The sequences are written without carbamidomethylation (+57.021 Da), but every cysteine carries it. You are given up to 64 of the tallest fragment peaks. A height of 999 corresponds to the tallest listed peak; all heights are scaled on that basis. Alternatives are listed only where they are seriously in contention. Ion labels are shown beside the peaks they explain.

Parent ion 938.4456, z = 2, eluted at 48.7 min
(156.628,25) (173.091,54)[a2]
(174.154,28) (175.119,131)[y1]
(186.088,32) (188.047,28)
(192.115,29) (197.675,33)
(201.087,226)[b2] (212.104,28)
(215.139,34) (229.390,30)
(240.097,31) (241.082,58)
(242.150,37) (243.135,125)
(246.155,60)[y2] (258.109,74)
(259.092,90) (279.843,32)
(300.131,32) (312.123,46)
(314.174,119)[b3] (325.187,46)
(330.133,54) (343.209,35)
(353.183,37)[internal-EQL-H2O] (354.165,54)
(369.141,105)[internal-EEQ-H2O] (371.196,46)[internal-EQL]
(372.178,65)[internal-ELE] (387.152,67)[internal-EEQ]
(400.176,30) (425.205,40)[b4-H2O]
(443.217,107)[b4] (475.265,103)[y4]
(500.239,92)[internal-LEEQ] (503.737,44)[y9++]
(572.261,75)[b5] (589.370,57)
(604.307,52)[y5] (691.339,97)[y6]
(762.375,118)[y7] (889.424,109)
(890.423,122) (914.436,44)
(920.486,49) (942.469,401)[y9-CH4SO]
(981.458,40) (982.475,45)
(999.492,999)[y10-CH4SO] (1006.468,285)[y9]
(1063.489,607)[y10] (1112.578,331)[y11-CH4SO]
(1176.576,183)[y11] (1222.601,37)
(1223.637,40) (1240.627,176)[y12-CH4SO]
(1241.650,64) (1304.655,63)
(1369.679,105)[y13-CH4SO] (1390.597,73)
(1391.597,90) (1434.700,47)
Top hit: AELEEQLGPM[+15.9949]ASETQAR (prob. 99%)
Modifications: oxidation on M10; Calculated monoisotopic mass: 1874.8680 Da; Error: +4.6 ppm; Bonds covered: 13 of 16; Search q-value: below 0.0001; Protein match: Apolipoprotein E (APOE, Q7M2U7); Location: 106-122; Protein's organism: Zalophus californianus; Neutral mass: 1874.877 Da; Order not fixed by the main ion series: A1-E2, P9-M10, T14-Q15

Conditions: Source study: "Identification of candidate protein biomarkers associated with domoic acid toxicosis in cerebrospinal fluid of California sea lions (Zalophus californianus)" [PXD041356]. Sample organism: Zalophus californianus. Recorded for this sample: material: cerebrospinal fluid; setting: stranded animals in rehabilitation, collected post-mortem. Protein digestion was performed with trypsin. Source instrument: Orbitrap Fusion Lumos.